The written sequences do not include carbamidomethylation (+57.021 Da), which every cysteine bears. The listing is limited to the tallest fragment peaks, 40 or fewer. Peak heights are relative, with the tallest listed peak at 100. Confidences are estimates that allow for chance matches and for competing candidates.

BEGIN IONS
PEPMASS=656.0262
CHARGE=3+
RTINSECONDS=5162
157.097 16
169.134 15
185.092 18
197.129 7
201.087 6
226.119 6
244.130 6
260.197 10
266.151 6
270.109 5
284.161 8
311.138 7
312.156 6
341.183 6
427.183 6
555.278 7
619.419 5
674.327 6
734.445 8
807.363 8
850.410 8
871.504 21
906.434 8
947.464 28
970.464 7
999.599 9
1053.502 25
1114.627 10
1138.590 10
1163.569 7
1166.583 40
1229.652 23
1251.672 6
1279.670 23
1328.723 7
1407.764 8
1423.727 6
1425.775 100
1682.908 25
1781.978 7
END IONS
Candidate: SPVSGLPVDDKHDVFLLK - 0.99
Chemical formula: C90H144N22O27; Monoisotopic mass: 1965.0571 Da; Bond coverage: 11 of 17; Protein: Uncharacterized protein (g.18179, A0A1B6FYU9); Measured neutral mass: 1965.057 Da
Peaks accounted for:
* 157.097 = a(2)
* 169.134 = internal-PV-CO
* 185.092 = b(2)
* 197.129 = internal-PV
* 244.130 = internal-DK
* 260.197 = y(2)
* 266.151 = b(3)-H2O
* 284.161 = b(3)
* 312.156 = internal-PVD
* 341.183 = internal-PVSG
* 427.183 = internal-PVDD
* 555.278 = internal-PVDDK
* 619.419 = y(5)
* 674.327 = b(13)++
* 734.445 = y(6)
* 871.504 = y(7)
* 999.599 = y(8)
* 1114.627 = y(9)
* 1229.652 = y(10)
* 1328.723 = y(11)
* 1407.764 = y(12)-H2O
* 1425.775 = y(12)
* 1682.908 = y(15)
* 1781.978 = y(16)

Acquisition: The sample: organism: Cuerna striata; material: spermatostyles (pooled from several males); extract: SDS-PAGE gel slice, in-gel tryptic digest; fraction: gel slice 2. The proteins underwent trypsin digestion. Spectra from Orbitrap Fusion Lumos.